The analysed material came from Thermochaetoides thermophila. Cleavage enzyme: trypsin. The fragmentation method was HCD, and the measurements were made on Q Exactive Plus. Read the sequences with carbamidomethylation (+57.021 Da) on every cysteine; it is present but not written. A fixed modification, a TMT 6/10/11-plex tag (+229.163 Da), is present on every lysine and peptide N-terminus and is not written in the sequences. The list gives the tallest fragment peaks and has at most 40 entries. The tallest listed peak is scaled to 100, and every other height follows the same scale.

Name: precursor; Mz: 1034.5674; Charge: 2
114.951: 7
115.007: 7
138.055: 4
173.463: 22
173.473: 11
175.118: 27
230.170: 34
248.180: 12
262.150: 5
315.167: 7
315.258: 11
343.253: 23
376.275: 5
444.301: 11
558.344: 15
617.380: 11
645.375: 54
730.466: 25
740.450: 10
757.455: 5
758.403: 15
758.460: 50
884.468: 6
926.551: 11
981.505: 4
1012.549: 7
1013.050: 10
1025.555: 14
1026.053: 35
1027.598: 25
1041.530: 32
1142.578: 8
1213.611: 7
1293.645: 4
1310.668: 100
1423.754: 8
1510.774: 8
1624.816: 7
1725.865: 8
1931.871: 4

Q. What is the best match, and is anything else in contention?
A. LTNSLPATPADVAQAVDR
Est. probability: 99%

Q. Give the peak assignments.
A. y1+ at 175.12, y10+ at 1041.53, y11+ at 1142.58, y12+ at 1213.61, y13+ at 1310.67, y14+ at 1423.75, y15+ at 1510.77, y16+ at 1624.82, y17+ at 1725.87, b1+ at 343.25, b2+ at 444.30, b3+ at 558.34, b4+ at 645.38, b5+ at 758.46, b7+ at 926.55, b8+ at 1027.60, y13-NH3+ at 1293.65, b5-H2O+ at 740.45, a1+ at 315.26, a4+ at 617.38, a5+ at 730.47, parent-H2O++ at 1025.56, parent-NH3++ at 1026.05, internal NSL at 315.17, cleaved tag at 230.17

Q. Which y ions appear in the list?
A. y1, y10, y11, y12, y13, y14, y15, y16 and y17.

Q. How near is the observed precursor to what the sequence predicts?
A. The calculated m/z comes out at 1034.5654, for an error of +1.9 ppm.

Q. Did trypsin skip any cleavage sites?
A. No missed sites.

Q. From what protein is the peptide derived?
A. Uncharacterized protein (CTHT_0062310, G0SE39, Chaetomium thermophilum), residues 142 to 159.